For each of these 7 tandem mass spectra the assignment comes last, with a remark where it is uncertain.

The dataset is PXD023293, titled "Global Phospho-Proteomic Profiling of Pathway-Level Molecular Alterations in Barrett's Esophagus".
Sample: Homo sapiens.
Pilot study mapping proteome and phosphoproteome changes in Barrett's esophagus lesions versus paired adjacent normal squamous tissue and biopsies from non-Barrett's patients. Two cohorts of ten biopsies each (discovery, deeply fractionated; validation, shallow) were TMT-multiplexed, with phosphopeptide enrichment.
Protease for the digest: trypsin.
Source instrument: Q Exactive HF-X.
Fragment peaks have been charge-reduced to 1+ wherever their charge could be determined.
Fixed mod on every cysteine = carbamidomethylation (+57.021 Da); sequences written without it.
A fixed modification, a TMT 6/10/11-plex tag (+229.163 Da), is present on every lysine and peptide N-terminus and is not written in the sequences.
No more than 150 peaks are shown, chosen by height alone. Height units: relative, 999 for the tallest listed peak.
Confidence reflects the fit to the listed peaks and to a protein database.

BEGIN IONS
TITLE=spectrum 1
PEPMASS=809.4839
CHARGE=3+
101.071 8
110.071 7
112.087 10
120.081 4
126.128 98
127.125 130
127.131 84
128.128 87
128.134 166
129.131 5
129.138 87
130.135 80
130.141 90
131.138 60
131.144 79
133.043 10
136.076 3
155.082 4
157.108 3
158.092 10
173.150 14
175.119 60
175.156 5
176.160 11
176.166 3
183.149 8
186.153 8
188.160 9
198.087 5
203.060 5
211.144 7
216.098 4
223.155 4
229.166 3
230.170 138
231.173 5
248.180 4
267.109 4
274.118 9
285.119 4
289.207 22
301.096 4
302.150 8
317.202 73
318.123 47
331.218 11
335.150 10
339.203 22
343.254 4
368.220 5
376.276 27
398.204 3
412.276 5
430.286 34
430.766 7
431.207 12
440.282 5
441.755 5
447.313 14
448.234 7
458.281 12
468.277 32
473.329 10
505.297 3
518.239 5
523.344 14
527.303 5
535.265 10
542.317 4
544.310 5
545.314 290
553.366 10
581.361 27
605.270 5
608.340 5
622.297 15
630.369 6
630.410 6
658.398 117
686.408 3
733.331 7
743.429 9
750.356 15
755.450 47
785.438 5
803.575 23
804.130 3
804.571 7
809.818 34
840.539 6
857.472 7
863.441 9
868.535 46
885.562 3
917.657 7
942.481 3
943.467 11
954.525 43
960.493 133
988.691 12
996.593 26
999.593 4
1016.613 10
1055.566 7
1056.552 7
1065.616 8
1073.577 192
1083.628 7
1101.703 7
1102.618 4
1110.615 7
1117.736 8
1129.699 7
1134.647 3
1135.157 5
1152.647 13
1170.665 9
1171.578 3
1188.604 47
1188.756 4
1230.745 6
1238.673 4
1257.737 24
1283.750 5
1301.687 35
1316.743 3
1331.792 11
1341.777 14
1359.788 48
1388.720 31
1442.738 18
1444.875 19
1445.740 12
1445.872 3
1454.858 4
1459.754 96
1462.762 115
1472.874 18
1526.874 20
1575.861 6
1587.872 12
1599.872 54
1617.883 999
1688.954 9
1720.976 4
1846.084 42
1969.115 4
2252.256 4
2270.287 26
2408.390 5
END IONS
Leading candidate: THLPGFVEQAEALKAK
Assignment confidence: 0.90
Measured neutral mass: 2425.430 Da
Peak annotations: tag reporter = 128.134 | cleaved tag = 230.170 | tag reporter = 127.125 | tag reporter = 126.128 | tag reporter = 130.141 | tag reporter = 129.138 | tag reporter = 128.128 | tag reporter = 127.131 | tag reporter = 130.135 | tag reporter = 131.144 | tag reporter = 131.138 | y13 = 1846.084 | y2-NH3 = 430.286 | b2 = 468.277 | b3 = 581.361 | y1 = 376.276 | y2 = 447.313 | y5 = 988.691 | b1 = 331.218 | a3 = 553.366 | imm. Q = 101.071 | y6 = 1117.736 | imm. H = 110.071 | b8 = 1110.615 | y4 = 917.657 | b5 2+ = 368.220 | cleaved tag isotope = 231.173 | tag reporter = 129.131 | b6 2+ = 441.755 | a2 = 440.282 | imm. F = 120.081 | b9 = 1238.673

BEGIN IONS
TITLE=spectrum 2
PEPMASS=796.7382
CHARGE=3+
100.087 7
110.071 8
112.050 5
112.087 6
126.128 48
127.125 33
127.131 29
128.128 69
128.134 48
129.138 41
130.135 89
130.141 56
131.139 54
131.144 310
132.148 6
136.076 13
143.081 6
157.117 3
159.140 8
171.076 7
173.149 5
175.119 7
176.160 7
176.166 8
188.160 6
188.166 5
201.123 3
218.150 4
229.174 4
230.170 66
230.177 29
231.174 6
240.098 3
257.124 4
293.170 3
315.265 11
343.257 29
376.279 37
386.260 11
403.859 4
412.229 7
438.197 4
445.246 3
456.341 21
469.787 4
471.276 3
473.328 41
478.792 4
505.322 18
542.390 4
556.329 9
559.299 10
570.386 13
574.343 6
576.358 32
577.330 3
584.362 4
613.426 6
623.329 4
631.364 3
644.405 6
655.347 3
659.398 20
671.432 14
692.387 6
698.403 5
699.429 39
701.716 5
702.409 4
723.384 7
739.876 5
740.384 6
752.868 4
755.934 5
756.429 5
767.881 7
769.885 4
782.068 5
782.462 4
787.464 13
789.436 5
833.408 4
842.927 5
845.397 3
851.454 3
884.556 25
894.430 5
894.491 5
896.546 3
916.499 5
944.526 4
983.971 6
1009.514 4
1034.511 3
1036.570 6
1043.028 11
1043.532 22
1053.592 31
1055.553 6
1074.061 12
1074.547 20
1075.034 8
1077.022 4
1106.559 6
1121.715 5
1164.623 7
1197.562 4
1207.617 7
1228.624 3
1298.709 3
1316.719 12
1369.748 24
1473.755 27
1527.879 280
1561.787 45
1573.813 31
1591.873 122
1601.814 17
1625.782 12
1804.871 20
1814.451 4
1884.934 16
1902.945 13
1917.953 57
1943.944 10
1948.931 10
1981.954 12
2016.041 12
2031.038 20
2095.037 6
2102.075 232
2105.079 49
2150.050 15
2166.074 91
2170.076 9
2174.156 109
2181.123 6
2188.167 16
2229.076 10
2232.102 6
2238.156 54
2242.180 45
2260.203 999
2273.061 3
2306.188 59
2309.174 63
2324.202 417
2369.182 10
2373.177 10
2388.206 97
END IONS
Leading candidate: ILNEM(+15.99)RDQYEQM(+15.99)AEK
Assignment confidence: 0.90
Measured neutral mass: 2387.193 Da
Peak annotations: tag reporter = 131.144 | precursor = 2388.206 | tag reporter = 130.135 | tag reporter = 128.128 | cleaved tag = 230.170 | tag reporter = 130.141 | tag reporter = 131.139 | tag reporter = 126.128 | tag reporter = 128.134 | tag reporter = 129.138 | b4 = 699.429 | y1 = 376.279 | tag reporter = 127.125 | y3 = 576.358 | b7-CH4SO = 1053.592 | tag reporter = 127.131 | b1 = 343.257 | b10-CH4SO = 1473.755 | b2 = 456.341 | y4-CH4SO = 659.398 | y2 = 505.322 | b11-CH4SO = 1601.814 | a4 = 671.432 | b3 = 570.386 | imm. Y = 136.076 | y14-CH4SO = 1981.954 | y11-CH4SO = 1625.782 | a1 = 315.265 | b7 2+ = 559.299 | b14-CH4SO = 1948.931 | y8-CH4SO = 1207.617 | tag reporter isotope = 132.148 | imm. R-NH3 = 112.087 | cleaved tag isotope = 231.174 | y6-CH4SO = 916.499 | b8 2+ = 623.329 | b5-CH4SO = 782.462 | b11 2+ = 833.408 | a3 = 542.390 | y5 = 851.454 | b8-NH3 = 1228.624 | y11 2+ = 845.397

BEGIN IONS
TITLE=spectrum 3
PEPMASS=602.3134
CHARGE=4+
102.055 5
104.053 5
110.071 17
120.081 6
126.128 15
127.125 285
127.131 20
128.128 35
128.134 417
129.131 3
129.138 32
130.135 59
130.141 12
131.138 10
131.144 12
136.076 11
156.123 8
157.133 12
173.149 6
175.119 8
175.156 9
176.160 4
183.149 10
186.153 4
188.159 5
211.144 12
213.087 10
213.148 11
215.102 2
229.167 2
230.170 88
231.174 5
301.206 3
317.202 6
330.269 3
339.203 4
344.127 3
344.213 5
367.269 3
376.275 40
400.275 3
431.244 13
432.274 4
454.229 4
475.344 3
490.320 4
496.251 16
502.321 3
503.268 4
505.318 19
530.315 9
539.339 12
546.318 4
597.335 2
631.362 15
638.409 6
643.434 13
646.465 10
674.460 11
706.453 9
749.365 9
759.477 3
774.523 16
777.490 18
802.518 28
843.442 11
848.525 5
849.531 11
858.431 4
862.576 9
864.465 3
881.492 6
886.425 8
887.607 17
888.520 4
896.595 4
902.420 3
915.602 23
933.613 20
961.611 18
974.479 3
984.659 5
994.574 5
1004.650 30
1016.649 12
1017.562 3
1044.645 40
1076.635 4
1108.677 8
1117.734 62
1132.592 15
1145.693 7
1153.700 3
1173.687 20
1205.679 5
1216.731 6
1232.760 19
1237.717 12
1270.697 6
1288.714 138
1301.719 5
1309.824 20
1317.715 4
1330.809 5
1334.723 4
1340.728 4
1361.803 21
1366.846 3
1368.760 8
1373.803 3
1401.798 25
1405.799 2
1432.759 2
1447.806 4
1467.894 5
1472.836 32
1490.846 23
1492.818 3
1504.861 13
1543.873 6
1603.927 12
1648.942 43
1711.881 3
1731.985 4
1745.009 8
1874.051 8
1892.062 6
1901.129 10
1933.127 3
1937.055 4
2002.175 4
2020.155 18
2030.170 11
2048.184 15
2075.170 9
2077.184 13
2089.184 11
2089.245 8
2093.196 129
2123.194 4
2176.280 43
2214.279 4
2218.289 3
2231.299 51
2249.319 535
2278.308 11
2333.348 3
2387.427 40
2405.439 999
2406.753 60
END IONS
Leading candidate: NSVTPDMMEEM(+15.99)YKK
Assignment confidence: 0.40
Not ruled out: NSVTPDMM(+15.99)EEMYKK - 0.25; NSVTPDM(+15.99)MEEMYKK - 0.25
Measured neutral mass: 2405.224 Da
Peak annotations under the best match: tag reporter = 128.134 | tag reporter = 127.125 | cleaved tag = 230.170 | tag reporter = 130.135 | y1 = 376.275 | tag reporter = 128.128 | tag reporter = 129.138 | tag reporter = 127.131 | b4 = 631.362 | tag reporter = 126.128 | b2 = 431.244 | tag reporter = 130.141 | y6-CH4SO = 1237.717 | tag reporter = 131.144 | b6 = 843.442 | imm. Y = 136.076 | tag reporter = 131.138 | b3 = 530.315 | y7-CH4SO = 1368.760 | y5-CH4SO = 1108.677 | cleaved tag isotope = 231.174 | b1 = 344.213 | imm. M = 104.053 | imm. E = 102.055 | y6 = 1301.719 | y3 = 896.595 | y10-CH4SO = 1711.881 | b7 = 974.479 | tag reporter = 129.131 | a3 = 502.321 | y2 2+ = 367.269 | y7 = 1432.759

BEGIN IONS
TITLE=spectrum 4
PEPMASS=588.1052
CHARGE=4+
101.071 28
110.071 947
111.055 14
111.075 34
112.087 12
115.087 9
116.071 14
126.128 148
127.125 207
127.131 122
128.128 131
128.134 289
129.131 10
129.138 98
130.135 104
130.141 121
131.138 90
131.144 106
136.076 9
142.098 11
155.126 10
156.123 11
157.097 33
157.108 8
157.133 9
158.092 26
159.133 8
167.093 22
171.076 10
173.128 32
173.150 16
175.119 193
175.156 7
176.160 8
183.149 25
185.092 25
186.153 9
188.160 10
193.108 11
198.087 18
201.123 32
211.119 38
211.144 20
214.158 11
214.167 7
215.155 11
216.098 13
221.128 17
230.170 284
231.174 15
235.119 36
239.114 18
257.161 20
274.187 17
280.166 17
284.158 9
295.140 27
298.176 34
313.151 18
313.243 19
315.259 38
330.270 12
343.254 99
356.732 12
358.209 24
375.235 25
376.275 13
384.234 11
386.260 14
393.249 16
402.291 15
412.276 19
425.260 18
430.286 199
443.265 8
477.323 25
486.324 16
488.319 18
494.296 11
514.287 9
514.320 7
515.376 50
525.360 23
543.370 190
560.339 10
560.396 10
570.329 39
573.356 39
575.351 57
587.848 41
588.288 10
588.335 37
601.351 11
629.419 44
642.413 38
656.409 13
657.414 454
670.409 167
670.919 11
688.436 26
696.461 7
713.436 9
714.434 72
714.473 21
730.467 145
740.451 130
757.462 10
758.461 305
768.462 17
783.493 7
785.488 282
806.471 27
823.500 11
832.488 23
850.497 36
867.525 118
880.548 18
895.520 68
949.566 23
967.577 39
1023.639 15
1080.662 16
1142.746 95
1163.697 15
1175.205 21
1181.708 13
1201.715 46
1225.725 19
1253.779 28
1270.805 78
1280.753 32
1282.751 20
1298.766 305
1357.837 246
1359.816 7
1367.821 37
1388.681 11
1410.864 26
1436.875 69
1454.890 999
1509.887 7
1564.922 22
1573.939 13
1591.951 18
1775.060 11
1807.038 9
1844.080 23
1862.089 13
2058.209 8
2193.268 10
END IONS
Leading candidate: LSINTHPSQKPLSITVR
Assignment confidence: 0.99
Measured neutral mass: 2348.392 Da
Peak annotations: y11 = 1454.890 | imm. H = 110.071 | b4 = 657.414 | b5 = 758.461 | tag reporter = 128.134 | cleaved tag = 230.170 | y7 = 785.488 | y10 = 1357.837 | tag reporter = 127.125 | b2 = 430.286 | y1 = 175.119 | b3 = 543.370 | int PSQK = 670.409 | tag reporter = 126.128 | a5 = 730.467 | tag reporter = 128.128 | b5-H2O = 740.451 | tag reporter = 127.131 | tag reporter = 130.141 | a6 = 867.525 | tag reporter = 131.144 | tag reporter = 130.135 | b1 = 343.254 | tag reporter = 129.138 | y8 = 1142.746 | tag reporter = 131.138 | y9 = 1270.805 | y11-H2O = 1436.875 | b6 = 895.520 | y5 = 575.351 | a3 = 515.376 | a4 = 629.419 | int SQK = 573.356 | int TH-CO = 211.119 | a1 = 315.259 | int HP = 235.119 | imm. H isotope = 111.075 | int PLS = 298.176 | int PS-CO = 157.097 | int SI = 201.123 | int SI-CO = 173.128 | imm. Q = 101.071 | y9-NH3 = 1253.779 | int PSQ-H2O = 295.140 | y1-NH3 = 158.092 | y6 = 688.436 | int PL-CO = 183.149 | int PS = 185.092 | y3 = 375.235 | y3-NH3 = 358.209 | b3-H2O = 525.360 | b13-H2O = 1844.080 | b10 = 1564.922 | precursor 2+ = 1175.205 | y2-NH3 = 257.161 | int PL = 211.144 | b2-H2O = 412.276 | int PSQ = 313.151 | y12 = 1591.951 | int PSQKPL = 880.548 | int NT-H2O = 198.087 | int TH = 239.114 | y4 = 488.319 | y7-NH3 = 768.462 | y2 = 274.187 | int PLS-H2O = 280.166 | int QK = 486.324 | y7 2+ = 393.249 | a2 = 402.291 | cleaved tag isotope = 231.174 | y12-H2O = 1573.939 | b13 = 1862.089 | int NT = 216.098 | imm. R-NH3 = 112.087 | b12 = 1775.060 | tag reporter = 129.131 | y14 = 1807.038 | y1-H2O = 157.108 | b15-H2O = 2058.209 | int QKPL = 696.461

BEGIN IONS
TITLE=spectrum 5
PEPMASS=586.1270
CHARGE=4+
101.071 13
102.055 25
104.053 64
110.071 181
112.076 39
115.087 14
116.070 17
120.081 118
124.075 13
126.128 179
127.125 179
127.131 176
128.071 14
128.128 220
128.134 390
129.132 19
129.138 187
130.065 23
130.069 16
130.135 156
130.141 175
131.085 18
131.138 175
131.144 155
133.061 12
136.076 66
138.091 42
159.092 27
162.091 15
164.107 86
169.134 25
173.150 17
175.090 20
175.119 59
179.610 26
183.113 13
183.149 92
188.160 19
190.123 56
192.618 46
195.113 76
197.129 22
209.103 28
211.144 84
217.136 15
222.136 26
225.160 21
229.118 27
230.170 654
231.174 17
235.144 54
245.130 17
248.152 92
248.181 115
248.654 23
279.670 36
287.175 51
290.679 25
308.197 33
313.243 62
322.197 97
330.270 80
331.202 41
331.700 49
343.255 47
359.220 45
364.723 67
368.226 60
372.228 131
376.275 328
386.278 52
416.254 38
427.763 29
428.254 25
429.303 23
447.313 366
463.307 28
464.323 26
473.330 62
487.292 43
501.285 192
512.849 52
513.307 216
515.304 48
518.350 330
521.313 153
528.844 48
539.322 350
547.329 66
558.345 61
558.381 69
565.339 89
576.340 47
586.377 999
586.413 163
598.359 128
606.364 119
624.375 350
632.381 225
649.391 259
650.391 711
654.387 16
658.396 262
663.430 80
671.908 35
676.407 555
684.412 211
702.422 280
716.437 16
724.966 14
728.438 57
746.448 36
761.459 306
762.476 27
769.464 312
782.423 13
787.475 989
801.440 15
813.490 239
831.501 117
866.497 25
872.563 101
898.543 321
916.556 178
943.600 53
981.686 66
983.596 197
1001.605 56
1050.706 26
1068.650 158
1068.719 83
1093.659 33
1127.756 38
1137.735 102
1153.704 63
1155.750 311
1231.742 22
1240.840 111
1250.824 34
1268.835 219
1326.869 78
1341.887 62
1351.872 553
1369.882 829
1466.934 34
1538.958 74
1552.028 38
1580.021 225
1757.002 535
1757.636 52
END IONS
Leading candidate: LAKPLSSLTPLIMAAK
Assignment confidence: 0.99
Measured neutral mass: 2340.479 Da
Peak annotations: b9 = 1369.882 | cleaved tag = 230.170 | b9-H2O = 1351.872 | tag reporter = 128.134 | y2 = 447.313 | y3 = 518.350 | y1 = 376.275 | b7 = 1155.750 | y4 = 649.391 | b11 = 1580.021 | tag reporter = 128.128 | b8 = 1268.835 | tag reporter = 129.138 | tag reporter = 127.125 | tag reporter = 126.128 | tag reporter = 127.131 | tag reporter = 130.141 | tag reporter = 131.138 | tag reporter = 130.135 | tag reporter = 131.144 | a8 = 1240.840 | b7-H2O = 1137.735 | b6 = 1068.719 | b5 = 981.686 | imm. M = 104.053 | a9 = 1341.887 | y12-H2O 2+ = 728.438 | b3 2+ = 386.278 | b1 = 343.255 | a11 = 1552.028 | a7 = 1127.756 | y11-H2O 2+ = 671.908 | b10 = 1466.934 | b8-H2O = 1250.824 | y5 = 762.476 | b6-H2O = 1050.706 | y2-H2O = 429.303 | tag reporter = 129.132 | cleaved tag isotope = 231.174 | b10-H2O 2+ = 724.966

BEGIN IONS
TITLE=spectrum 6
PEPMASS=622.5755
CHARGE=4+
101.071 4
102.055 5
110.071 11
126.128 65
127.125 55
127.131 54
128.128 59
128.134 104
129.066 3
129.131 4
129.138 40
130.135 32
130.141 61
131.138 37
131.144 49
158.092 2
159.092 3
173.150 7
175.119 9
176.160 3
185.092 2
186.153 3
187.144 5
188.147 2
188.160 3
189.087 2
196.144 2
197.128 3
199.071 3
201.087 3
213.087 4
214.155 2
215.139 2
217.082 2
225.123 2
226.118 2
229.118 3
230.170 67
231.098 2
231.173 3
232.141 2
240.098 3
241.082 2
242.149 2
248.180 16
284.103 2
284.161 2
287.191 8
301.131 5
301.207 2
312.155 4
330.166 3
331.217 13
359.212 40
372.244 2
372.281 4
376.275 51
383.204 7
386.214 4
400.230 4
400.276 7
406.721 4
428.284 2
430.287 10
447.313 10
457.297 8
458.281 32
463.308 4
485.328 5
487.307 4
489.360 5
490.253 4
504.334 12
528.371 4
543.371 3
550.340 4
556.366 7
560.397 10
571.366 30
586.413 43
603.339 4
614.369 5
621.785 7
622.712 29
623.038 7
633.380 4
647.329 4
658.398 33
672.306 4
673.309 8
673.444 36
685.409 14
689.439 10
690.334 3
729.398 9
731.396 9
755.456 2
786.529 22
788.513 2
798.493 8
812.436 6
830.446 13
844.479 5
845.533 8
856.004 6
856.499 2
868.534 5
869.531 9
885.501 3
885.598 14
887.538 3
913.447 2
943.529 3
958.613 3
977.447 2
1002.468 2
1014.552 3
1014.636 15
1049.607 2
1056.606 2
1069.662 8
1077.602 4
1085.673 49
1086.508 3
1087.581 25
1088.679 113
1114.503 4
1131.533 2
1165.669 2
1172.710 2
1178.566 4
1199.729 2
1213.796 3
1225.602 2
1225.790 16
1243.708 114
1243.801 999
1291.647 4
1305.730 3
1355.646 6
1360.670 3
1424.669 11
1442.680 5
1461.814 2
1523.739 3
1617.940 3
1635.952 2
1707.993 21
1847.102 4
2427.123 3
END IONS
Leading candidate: EM(+15.99)EINDHQLSVAELEQK
Assignment confidence: 0.60
Measured neutral mass: 2486.273 Da
Peak annotations: tag reporter = 128.134 | cleaved tag = 230.170 | tag reporter = 126.128 | tag reporter = 130.141 | tag reporter = 128.128 | tag reporter = 127.125 | tag reporter = 127.131 | y1 = 376.275 | tag reporter = 131.144 | tag reporter = 129.138 | b1 = 359.212 | tag reporter = 131.138 | tag reporter = 130.135 | a1 = 331.217 | y2 = 504.334 | imm. H = 110.071 | b10-H2O = 1424.669 | b9 = 1355.646 | y9-H2O 2+ = 614.369 | imm. E = 102.055 | b10 = 1442.680 | b8-CH4SO = 1178.566 | b7 = 1114.503 | y3 = 633.380 | imm. Q = 101.071 | tag reporter = 129.131 | y2-NH3 = 487.307 | b9-CH4SO = 1291.647 | a7 = 1086.508 | cleaved tag isotope = 231.173 | b11-H2O = 1523.739 | b6 = 977.447 | b6-CH4SO = 913.447

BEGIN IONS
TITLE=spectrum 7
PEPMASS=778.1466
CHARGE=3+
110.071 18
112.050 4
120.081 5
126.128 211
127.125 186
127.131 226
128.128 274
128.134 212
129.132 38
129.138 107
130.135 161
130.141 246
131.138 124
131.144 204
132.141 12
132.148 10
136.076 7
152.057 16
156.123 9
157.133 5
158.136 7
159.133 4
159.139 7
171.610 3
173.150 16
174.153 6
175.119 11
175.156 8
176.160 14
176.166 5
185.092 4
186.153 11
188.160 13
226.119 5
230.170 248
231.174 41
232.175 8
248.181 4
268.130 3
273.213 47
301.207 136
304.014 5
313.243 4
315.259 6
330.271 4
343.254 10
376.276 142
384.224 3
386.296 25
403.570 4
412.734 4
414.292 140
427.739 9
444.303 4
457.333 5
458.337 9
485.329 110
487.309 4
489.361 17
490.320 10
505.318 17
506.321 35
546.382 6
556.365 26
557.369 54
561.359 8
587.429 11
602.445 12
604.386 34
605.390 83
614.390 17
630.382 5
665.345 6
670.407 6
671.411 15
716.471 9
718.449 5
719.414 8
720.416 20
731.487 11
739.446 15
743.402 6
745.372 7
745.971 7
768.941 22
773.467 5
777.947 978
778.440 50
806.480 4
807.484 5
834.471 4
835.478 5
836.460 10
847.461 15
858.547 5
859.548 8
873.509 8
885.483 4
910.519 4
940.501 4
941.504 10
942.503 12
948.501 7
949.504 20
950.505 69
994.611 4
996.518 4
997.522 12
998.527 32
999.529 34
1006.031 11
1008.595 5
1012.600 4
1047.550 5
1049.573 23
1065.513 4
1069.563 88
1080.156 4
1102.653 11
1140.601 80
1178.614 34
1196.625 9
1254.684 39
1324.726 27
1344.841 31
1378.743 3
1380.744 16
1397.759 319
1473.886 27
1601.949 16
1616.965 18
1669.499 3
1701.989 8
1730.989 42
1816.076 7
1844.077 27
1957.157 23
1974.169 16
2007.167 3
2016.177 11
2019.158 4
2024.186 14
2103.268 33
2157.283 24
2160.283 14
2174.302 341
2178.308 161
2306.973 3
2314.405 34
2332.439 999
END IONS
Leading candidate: KEAAEKEQELLK
Assignment confidence: 0.90
Measured neutral mass: 2331.418 Da
Peak annotations: precursor = 2332.439 | tag reporter = 128.128 | cleaved tag = 230.170 | tag reporter = 130.141 | tag reporter = 127.131 | tag reporter = 128.134 | tag reporter = 126.128 | tag reporter = 131.144 | tag reporter = 127.125 | tag reporter = 130.135 | y1 = 376.276 | tag reporter = 131.138 | tag reporter = 129.138 | b9 = 1730.989 | cleaved tag isotope = 231.174 | tag reporter = 129.132 | b6 = 1344.841 | b7 = 1473.886 | b10 = 1844.077 | b11 = 1957.157 | y10 = 1616.965 | y2 = 489.361 | b8 = 1601.949 | tag reporter isotope = 132.141 | y3 = 602.445 | y4 = 731.487 | b1 = 587.429 | tag reporter isotope = 132.148 | b2 = 716.471 | y5 = 859.548 | y11 2+ = 873.509 | cleaved tag 2nd isotope = 232.175 | a10 = 1816.076 | b4 = 858.547 | y9 2+ = 773.467